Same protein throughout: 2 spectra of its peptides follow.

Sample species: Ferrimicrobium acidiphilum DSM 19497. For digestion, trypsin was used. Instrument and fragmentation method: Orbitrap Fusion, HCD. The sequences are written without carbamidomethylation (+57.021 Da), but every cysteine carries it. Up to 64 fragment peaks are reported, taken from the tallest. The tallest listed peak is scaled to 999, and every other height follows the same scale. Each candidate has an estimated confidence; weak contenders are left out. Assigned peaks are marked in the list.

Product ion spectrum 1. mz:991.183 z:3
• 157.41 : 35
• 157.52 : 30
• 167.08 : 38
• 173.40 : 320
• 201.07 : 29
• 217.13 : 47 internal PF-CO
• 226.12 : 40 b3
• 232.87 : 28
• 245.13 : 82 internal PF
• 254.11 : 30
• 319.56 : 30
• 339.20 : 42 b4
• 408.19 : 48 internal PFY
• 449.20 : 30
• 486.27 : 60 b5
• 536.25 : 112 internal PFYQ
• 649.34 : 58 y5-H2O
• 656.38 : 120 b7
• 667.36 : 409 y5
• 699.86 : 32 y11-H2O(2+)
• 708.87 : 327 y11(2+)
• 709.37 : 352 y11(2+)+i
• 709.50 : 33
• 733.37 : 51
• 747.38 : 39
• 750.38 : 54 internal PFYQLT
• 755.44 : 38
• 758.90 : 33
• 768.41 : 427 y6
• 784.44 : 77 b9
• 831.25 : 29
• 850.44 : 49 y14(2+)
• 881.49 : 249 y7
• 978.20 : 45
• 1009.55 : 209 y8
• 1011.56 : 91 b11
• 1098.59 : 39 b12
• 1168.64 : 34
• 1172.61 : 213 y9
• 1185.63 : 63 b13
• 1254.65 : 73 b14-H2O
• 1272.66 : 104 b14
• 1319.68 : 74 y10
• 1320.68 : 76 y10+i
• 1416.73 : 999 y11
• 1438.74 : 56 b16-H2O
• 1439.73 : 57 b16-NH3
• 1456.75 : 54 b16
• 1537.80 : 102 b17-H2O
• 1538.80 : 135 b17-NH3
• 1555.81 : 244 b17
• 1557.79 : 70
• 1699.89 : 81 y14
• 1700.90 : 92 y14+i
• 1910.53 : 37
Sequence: GAPLFGLGAVQSSSPSVPFYQLTPTFFR [firm]

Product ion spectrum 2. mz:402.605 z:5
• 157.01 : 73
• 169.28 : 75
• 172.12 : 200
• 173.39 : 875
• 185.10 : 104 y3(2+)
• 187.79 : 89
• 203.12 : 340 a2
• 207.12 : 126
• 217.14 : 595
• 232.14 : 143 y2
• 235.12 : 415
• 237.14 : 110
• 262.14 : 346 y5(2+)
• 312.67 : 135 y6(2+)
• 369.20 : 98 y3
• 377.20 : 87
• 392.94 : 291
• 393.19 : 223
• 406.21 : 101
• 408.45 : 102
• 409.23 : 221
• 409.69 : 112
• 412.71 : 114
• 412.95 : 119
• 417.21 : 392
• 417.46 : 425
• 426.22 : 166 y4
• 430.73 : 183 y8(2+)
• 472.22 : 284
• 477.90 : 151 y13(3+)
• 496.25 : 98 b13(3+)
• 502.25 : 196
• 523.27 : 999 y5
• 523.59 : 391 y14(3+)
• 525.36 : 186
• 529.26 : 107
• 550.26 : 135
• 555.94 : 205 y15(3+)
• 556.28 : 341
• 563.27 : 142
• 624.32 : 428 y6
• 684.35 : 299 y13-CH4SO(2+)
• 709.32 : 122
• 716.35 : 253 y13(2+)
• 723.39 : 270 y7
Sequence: VMLPHSSM[Oxidation]HLHVTPGHGR [good] / VM[Oxidation]LPHSSMHLHVTPGHGR [speculative]
The doubt is over which residue is modified.

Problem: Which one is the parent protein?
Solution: IgGFc-binding protein N-terminal domain-containing protein (FEAC_00790, A0A0D8FYY6).

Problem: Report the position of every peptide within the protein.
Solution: VMLPHSSMHLHVTPGHGR (80-97), GAPLFGLGAVQSSSPSVPFYQLTPTFFR (319-346).

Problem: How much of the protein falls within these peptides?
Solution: Of the 436 residues in the protein, the peptides cover 46, or 11%.